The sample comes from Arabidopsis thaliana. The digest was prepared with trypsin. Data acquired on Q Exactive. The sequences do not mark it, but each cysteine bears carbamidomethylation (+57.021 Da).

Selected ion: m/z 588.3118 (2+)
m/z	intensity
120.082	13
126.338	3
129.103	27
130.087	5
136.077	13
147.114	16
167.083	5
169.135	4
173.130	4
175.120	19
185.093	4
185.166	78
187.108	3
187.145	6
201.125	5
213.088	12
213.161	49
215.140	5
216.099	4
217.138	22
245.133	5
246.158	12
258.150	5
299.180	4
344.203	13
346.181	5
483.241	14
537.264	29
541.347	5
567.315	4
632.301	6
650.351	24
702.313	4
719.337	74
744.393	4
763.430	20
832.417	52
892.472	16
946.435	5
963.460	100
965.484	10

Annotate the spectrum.
y1 +R 175.120
y2 +A 246.158
y5 +QEE 632.301
y6 +S 719.337
y7 +L 832.417
y8 +M 963.460
b2 +VI 213.161
b3 +M 344.203
y6-NH3 702.313
y8-NH3 946.435
a2 185.166
internal-LS-CO 173.130
internal-LS 201.125
internal-SQ 216.099
internal-IM-CO 217.138
internal-IM 245.133

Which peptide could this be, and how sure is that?
1. VIMLSQEEAR (confidence 99%)

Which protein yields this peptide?
Chaperone protein ClpC2, chloroplastic (CLPC2, Q9SXJ7), residues 125 to 134 (shared; other genes: 3).

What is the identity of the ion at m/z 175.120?
Assignment for m/z 175.120: y1, i.e. the last residue (R), charge 1+.